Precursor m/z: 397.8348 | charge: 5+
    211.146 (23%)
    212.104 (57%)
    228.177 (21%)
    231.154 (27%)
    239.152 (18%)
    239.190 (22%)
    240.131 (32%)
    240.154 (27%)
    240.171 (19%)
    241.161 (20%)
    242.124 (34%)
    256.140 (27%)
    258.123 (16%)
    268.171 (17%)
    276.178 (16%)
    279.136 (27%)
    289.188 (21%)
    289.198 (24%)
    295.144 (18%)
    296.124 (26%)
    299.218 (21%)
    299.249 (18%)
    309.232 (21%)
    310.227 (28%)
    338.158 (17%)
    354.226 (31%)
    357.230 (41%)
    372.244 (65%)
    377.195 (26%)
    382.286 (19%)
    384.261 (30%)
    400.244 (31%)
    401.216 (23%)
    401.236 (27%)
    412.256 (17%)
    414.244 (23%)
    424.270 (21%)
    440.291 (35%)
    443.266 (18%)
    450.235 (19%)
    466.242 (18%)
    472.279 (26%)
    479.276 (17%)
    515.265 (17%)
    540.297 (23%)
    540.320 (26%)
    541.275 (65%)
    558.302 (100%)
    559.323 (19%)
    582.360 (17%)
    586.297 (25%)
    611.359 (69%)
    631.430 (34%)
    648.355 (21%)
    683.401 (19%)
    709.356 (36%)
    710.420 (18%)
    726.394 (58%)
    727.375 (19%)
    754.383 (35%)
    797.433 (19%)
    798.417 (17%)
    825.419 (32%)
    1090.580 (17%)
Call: DAVRGSPAANVGVKVFKKAA, probability 60%
Peak labels:
    211.146 (23%) (none)
    212.104 (57%) (none)
    228.177 (21%) (none)
    231.154 (27%) (none)
    239.152 (18%) (none)
    239.190 (22%) (none)
    240.131 (32%) (none)
    240.154 (27%) (none)
    240.171 (19%) (none)
    241.161 (20%) (none)
    242.124 (34%) (none)
    256.140 (27%) (none)
    258.123 (16%) (none)
    268.171 (17%) (none)
    276.178 (16%) (none)
    279.136 (27%) (none)
    289.188 (21%) (y3)
    289.198 (24%) (none)
    295.144 (18%) (none)
    296.124 (26%) (none)
    299.218 (21%) (none)
    299.249 (18%) (none)
    309.232 (21%) (none)
    310.227 (28%) (none)
    338.158 (17%) (none)
    354.226 (31%) (none)
    357.230 (41%) (none)
    372.244 (65%) (none)
    377.195 (26%) (none)
    382.286 (19%) (none)
    384.261 (30%) (none)
    400.244 (31%) (none)
    401.216 (23%) (none)
    401.236 (27%) (none)
    412.256 (17%) (none)
    414.244 (23%) (none)
    424.270 (21%) (none)
    440.291 (35%) (none)
    443.266 (18%) (none)
    450.235 (19%) (none)
    466.242 (18%) (none)
    472.279 (26%) (none)
    479.276 (17%) (none)
    515.265 (17%) (none)
    540.297 (23%) (none)
    540.320 (26%) (none)
    541.275 (65%) (none)
    558.302 (100%) (a6)
    559.323 (19%) (none)
    582.360 (17%) (none)
    586.297 (25%) (b6)
    611.359 (69%) (none)
    631.430 (34%) (none)
    648.355 (21%) (none)
    683.401 (19%) (none)
    709.356 (36%) (none)
    710.420 (18%) (none)
    726.394 (58%) (a8)
    727.375 (19%) (none)
    754.383 (35%) (b8)
    797.433 (19%) (none)
    798.417 (17%) (none)
    825.419 (32%) (b9)
    1090.580 (17%) (none)

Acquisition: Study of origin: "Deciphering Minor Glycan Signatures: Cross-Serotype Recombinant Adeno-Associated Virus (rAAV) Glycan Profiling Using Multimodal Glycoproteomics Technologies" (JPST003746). Conditions of this sample: organism: adeno-associated virus (recombinant vector); strain: AAV serotype 5; material: purified recombinant AAV vector preparation. Enzyme: Asp-N. Analysis was carried out on timsTOF fleX MALDI-2.